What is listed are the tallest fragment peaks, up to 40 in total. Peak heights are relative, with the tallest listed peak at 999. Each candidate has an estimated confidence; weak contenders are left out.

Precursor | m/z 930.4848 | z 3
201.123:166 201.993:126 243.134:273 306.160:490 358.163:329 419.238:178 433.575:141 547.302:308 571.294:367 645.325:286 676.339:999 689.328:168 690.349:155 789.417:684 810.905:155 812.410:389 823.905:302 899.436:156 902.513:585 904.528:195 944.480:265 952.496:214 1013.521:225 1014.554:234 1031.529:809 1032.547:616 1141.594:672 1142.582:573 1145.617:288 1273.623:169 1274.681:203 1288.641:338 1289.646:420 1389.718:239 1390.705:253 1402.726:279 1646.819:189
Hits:
1. AEVNRIESLEFLDELELLEQLMR (confidence 90%)
Modifications: none
Elemental formula: C122H201N31O41S
Theoretical neutral mass: 2788.4317 Da
Matched intensity: 45%
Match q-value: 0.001
Order taken from the database: A1-E10, L12-E16, M22-R23
Peak labels: 306.160 [y2]; 358.163 [int LDE]; 419.238 [y3]; 547.302 [y4]; 571.294 [b10^2+]; 676.339 [y5]; 789.417 [y6]; 902.513 [y7]; 944.480 [b16^2+]; 1141.594 [b10]; 1288.641 [b11]; 1289.646 [b11 iso1]

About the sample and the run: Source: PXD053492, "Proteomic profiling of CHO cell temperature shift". Species sampled: Cricetulus griseus. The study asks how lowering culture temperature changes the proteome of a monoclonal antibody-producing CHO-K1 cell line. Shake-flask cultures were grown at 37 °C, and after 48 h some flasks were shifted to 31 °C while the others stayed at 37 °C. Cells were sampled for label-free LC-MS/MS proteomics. Sample details: strain: CHO-K1 (monoclonal antibody producing); material: cells; medium: SFM-II; treatment: 37 °C (no shift). The digesting enzyme was trypsin. The spectra come from Orbitrap Eclipse, and fragmentation was by HCD.